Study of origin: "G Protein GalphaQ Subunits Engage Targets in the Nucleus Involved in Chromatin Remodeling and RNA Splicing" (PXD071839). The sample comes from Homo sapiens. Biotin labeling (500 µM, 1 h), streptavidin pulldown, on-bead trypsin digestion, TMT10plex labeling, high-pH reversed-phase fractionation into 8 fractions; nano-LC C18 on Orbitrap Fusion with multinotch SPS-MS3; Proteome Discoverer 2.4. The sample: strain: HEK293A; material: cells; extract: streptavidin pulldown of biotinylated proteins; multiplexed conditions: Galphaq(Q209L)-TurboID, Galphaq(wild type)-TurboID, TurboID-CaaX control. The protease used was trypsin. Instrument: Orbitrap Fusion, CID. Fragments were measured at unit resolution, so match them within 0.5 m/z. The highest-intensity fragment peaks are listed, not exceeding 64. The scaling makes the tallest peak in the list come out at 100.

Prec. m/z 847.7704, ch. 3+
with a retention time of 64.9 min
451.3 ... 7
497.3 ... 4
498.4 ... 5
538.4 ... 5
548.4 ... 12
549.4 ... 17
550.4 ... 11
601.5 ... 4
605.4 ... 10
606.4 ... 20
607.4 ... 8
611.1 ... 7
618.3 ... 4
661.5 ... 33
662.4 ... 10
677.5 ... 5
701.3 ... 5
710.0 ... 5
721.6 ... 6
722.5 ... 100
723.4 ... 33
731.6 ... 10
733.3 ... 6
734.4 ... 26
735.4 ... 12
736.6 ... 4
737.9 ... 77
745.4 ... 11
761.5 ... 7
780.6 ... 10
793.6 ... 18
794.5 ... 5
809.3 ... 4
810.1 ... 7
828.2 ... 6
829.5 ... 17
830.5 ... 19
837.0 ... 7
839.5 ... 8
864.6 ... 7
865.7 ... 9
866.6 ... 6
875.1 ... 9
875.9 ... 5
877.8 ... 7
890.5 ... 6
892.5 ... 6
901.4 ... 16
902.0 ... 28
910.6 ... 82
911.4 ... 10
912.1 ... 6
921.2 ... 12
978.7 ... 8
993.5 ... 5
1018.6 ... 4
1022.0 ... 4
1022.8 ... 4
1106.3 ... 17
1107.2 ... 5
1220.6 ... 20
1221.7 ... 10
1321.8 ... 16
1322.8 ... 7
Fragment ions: y1 451.3; y2 538.4; y4 722.5; y5 793.6; y6 864.6; y7 2+ 497.3; y11 1321.8; y11 2+ 661.5; y12 2+ 877.8; y13 2+ 921.2; y14 2+ 978.7; y15 2+ 1022.0; y17 2+ 1106.3; y17 3+ 737.9; y19 3+ 780.6; b8 701.3; b10 1220.6; b10 2+ 611.1; b13 2+ 731.6; b15 2+ 839.5; b16 2+ 875.1; b17 2+ 910.6; b15-H2O 2+ 830.5; b17-H2O 2+ 901.4; y4 iso1 723.4; y5 iso1 794.5; b10 iso1 1221.7; y11 iso1 1322.8
Possible sequences: {"SDGAPASDSK[+304.2071]PGSSEAAPSSK[+304.2071]": "99%"}
PTMs: a TMTpro tag on K10 and a TMTpro tag on K21; Calculated mass: 2540.2851 Da; Precursor mass error: +1.7 ppm; Matched intensity: 63%; Backbone bonds with an ion: 14 of 20; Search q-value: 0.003; Source protein: Brain acid soluble protein 1 (BASP1, P80723); Taxon: Homo sapiens; Measured neutral mass: 2540.289 Da